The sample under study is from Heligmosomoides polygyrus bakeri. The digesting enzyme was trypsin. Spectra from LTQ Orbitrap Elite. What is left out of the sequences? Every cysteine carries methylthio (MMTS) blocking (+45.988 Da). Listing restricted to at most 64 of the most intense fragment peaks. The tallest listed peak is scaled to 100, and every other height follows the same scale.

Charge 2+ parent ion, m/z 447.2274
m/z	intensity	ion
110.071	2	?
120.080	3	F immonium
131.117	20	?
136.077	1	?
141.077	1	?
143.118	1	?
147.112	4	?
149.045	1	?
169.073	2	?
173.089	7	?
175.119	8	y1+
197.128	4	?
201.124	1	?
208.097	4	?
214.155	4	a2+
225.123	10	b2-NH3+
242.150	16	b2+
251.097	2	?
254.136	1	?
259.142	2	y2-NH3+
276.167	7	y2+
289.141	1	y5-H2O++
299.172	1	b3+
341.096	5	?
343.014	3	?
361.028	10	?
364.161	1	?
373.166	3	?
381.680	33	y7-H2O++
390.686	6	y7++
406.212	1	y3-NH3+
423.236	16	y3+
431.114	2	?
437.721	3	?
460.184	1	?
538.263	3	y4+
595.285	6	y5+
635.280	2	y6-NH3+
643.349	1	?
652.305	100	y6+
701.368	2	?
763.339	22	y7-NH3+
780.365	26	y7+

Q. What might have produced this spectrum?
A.
1. IQGGDFTR | very high

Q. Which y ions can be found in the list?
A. y1, y2, y3, y4, y5, y6 and y7.

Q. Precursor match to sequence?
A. Calculated m/z 447.2274 implies an error of 0.0 ppm.